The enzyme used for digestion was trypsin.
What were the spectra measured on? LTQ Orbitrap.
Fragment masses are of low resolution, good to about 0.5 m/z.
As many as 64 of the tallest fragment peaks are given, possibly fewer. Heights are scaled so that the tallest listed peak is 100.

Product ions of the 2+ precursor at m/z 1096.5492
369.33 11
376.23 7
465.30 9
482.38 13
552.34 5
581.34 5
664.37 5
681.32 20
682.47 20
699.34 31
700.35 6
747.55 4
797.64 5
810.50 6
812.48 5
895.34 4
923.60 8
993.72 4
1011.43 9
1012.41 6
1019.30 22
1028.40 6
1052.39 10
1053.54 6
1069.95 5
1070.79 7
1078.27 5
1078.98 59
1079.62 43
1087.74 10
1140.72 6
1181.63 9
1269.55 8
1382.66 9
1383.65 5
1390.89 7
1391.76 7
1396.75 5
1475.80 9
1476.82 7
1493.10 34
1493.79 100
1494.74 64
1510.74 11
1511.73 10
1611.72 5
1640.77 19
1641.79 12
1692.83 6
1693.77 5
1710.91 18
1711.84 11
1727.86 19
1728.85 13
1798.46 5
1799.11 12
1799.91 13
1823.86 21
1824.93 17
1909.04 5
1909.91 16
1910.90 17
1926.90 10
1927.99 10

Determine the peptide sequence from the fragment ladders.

Given a precursor m/z of 1096.5492 and a charge of 2+, the neutral mass equals 2191.084 Da.

y ions, from the C-terminus, starting at water plus a proton (19.018):
y(n) 369.33: +350.31 = an unassigned stretch
y(n) 482.38: +113.05 = L/I
y(n) 581.34: +98.96 = V
y(n) 682.47: +101.13 = T
y(n) 810.50: +128.03 = K/Q
y(n) 923.60: +113.10 = L/I
y(n) 1052.39: +128.79 = E
y(n) 1181.63: +129.24 = E
y(n) 1396.75: +215.12 = a gap (could be K/Q + S, or N + T, in either order)
y(n) 1493.79: +97.04 = P
y(n) 1640.77: +146.98 = F
y(n) 1727.86: +87.09 = S
y(n) 1799.11: +71.25 = A
y(n) 1926.90: +127.79 = K/Q
Last y ion to MH+: 265.19 = a gap (could be H + K/Q, in either order)

b-ion series, N-terminus onward, starting at 1.007 (a proton):
b(n) 465.30: +464.29 = an unassigned stretch
b(n) 552.34: +87.04 = S
b(n) 699.34: +147.00 = F
b(n) 1011.43: +312.09 = perhaps R + R
b(n) 1140.72: +129.29 = E
b(n) 1269.55: +128.83 = E
b(n) 1382.66: +113.11 = L/I
b(n) 1510.74: +128.08 = K/Q
b(n) 1611.72: +100.98 = T
b(n) 1710.91: +99.19 = V
b(n) 1823.86: +112.95 = L/I
From the last b ion to the whole peptide (MH+, less water): 350.22 = an unassigned stretch

What the steps support is [265.19](K/Q)ASFP[215.12]EEL(K/Q)TVL[350.31]; they leave the rest open. Each L may be isoleucine.

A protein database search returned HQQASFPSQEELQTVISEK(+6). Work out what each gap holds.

HQ weighs 265.117, for the gap of 265.19.
SQ weighs 215.091, for the gap of 215.12.
SEK(+6) weighs 350.190, for the gap of 350.31.
Whole peptide: calculated 2191.085 Da, measured 2191.084.

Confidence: 99%
Assignments: 1493.79: y13, 1494.74: y13 iso1, 699.34: b6, 1019.30: y18-H2O^2, 1823.86: b16, 682.47: y6, 681.32: b6-H2O, 1727.86: y15, 1640.77: y14, 1710.91: b15, 1824.93: b16 iso1, 1909.91: y17-NH3, 482.38: y4, 1728.85: y15 iso1, 1799.11: y16, 1641.79: y14 iso1, 1711.84: b15 iso1, 1510.74: b13, 369.33: y3, 1087.74: precursor-H2O^2, 1926.90: y17, 1052.39: y9, 1511.73: b13 iso1, 1927.99: y17 iso1, 1475.80: y13-H2O, 1181.63: y10, 1382.66: b12, 1011.43: b9, 465.30: b4, 1269.55: b11, 923.60: y8, 376.23: b3-H2O, 1140.72: b10, 1053.54: y9 iso1, 810.50: y7, 700.35: b6 iso1, 1012.41: b9 iso1, 1692.83: b15-H2O, 552.34: b5, 1383.65: b12 iso1, 664.37: y6-H2O, 1909.04: y17-H2O, 581.34: y5, 1611.72: b14, 1396.75: y12